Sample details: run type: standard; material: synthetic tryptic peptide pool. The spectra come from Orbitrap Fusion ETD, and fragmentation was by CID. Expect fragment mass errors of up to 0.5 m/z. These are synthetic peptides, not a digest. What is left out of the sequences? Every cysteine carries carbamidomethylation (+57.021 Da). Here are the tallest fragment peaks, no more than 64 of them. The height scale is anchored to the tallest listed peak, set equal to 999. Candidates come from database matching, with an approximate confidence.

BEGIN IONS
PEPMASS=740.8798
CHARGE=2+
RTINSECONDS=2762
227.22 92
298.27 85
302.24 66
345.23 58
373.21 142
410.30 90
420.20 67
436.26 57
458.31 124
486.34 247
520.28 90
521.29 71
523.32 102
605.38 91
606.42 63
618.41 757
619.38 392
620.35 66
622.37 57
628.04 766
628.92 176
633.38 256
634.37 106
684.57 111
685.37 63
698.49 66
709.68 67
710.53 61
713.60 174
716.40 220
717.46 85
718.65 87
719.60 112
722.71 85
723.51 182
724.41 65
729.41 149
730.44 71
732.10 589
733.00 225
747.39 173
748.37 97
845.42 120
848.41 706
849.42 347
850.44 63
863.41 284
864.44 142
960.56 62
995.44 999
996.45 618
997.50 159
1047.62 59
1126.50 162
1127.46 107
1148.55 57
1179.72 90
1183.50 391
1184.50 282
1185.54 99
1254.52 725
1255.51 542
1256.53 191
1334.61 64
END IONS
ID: LIAGMFTEPTSWK
Confidence: 99%
Also possible: none in contention
Modified residues: none; Formula: C69H105N15O19S; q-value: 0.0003; Neutral mass: 1479.745 Da
Fragment annotation: 227.22 -> b2, 298.27 -> b3, 420.20 -> y3, 458.31 -> a5, 486.34 -> b5, 521.29 -> y4, 605.38 -> a6, 618.41 -> y5, 619.38 -> y5 M+1, 628.04 -> y11++, 633.38 -> b6, 634.37 -> b6 M+1, 684.57 -> y12++, 716.40 -> b7-H2O, 717.46 -> b7-H2O M+1, 729.41 -> y6-H2O, 730.44 -> y6-H2O M+1, 732.10 -> parent-H2O++, 747.39 -> y6, 748.37 -> y6 M+1, 845.42 -> b8-H2O, 848.41 -> y7, 849.42 -> y7 M+1, 863.41 -> b8, 864.44 -> b8 M+1, 960.56 -> b9, 995.44 -> y8, 996.45 -> y8 M+1, 1126.50 -> y9, 1127.46 -> y9 M+1, 1148.55 -> b11, 1183.50 -> y10, 1184.50 -> y10 M+1, 1254.52 -> y11, 1255.51 -> y11 M+1, 1334.61 -> b12